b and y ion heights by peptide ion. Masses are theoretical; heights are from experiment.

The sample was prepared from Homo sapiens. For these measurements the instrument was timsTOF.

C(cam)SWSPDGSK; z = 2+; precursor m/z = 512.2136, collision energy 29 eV
(234.145,21) y(2);
(248.070,55) b(2);
(291.166,37) y(3);
(406.193,14) y(4);
(434.149,30) b(3);
(503.246,36) y(5);
(521.181,29) b(4);
(590.278,100) y(6);
(733.261,16) b(6);
(776.357,81) y(7);
(863.389,56) y(8);
(877.315,28) b(8)

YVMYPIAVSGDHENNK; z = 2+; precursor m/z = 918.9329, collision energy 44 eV
(263.139,39) b(2);
(394.180,59) b(3);
(557.243,46) b(4);
(641.300,56) y(5);
(654.296,48) b(5);
(767.380,79) b(6);
(813.349,100) y(7);
(838.417,43) b(7);
(900.381,52) y(8);
(999.449,44) y(9);
(1024.517,30) b(9);
(1070.486,38) y(10);
(1183.570,61) y(11);
(1196.566,15) b(11);
(1280.623,39) y(12);
(1443.686,27) y(13);
(1574.727,28) y(14)

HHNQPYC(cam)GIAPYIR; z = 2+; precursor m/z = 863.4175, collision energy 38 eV
(451.266,60) y(3);
(517.227,100) b(4);
(548.319,73) y(4);
(619.356,84) y(5);
(777.343,95) b(6);
(789.462,23) y(7);
(949.492,52) y(8);
(1107.479,42) b(9);
(1209.609,65) y(10);
(1337.667,32) y(11);
(1451.710,53) y(12);
(1551.716,23) b(13)

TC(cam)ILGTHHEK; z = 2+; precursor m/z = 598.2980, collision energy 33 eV
(262.086,11) b(2);
(375.170,26) b(3);
(413.214,35) y(3);
(488.254,9) b(4);
(545.275,13) b(5);
(550.273,10) y(4);
(646.323,5) b(6);
(651.321,12) y(5);
(708.342,41) y(6);
(821.426,100) y(7);
(920.441,8) b(8);
(934.510,22) y(8);
(1049.483,5) b(9);
(1094.541,6) y(9)

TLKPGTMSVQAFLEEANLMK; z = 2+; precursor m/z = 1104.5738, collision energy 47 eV
(343.234,89) b(3);
(505.280,87) y(4);
(576.317,92) y(5);
(705.360,100) y(6);
(834.403,43) y(7);
(915.497,91) b(9);
(1043.555,85) b(10);
(1094.555,58) y(9);
(1165.592,99) y(10);
(1293.651,49) y(11)

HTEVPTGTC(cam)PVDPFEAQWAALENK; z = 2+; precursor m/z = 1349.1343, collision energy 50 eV
(261.156,32) y(2);
(467.225,100) b(4);
(645.357,48) y(6);
(665.325,58) b(6);
(959.495,34) y(8);
(1159.574,35) y(10);
(1294.573,55) b(12);
(1403.695,36) y(12)